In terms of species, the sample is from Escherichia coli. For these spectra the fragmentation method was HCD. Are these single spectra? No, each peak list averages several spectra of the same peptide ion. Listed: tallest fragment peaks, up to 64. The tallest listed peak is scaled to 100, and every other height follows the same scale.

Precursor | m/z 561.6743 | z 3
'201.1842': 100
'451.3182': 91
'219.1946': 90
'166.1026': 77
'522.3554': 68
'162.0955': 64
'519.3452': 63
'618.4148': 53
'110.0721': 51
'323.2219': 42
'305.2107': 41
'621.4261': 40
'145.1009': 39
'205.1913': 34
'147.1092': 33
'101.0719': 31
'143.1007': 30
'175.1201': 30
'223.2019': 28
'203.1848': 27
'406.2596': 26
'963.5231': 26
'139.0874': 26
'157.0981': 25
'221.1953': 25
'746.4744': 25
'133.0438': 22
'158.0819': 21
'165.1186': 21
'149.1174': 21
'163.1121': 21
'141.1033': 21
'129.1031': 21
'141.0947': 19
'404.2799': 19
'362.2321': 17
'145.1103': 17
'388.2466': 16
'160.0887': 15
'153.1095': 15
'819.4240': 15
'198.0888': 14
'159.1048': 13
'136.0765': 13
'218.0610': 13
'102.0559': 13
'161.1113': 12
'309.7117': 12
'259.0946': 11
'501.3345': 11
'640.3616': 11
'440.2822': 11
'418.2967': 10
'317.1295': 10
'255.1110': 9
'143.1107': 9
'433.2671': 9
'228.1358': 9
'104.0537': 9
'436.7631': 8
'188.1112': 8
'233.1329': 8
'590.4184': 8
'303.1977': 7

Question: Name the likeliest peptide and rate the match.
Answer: [iTRAQ8plex]-TLVQC[Carbamidomethyl]GVVAK[iTRAQ8plex] [confident, 99%]

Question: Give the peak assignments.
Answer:
y1	451.3182
y2	522.3554
y3	621.4261
b1	406.2596
b2	519.3452
b3	618.4148
b4	746.4744
b6	963.5231
b2-18	501.3345
a3	590.4184
internal-C[Carbamidomethyl]GV	317.1295
imm(Q)	101.0719
imm(C(cam))	133.0438
tag ion	305.2107

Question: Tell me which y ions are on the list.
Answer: y1, y2 and y3.

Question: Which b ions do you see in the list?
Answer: b1, b2, b3, b4 and b6.

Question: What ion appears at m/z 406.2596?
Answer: The peak at m/z 406.2596 belongs to b1, i.e. the first residue (T), charge 1+.

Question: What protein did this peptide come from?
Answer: Lactaldehyde reductase (fucO, P0A9S1), residues 40 to 49.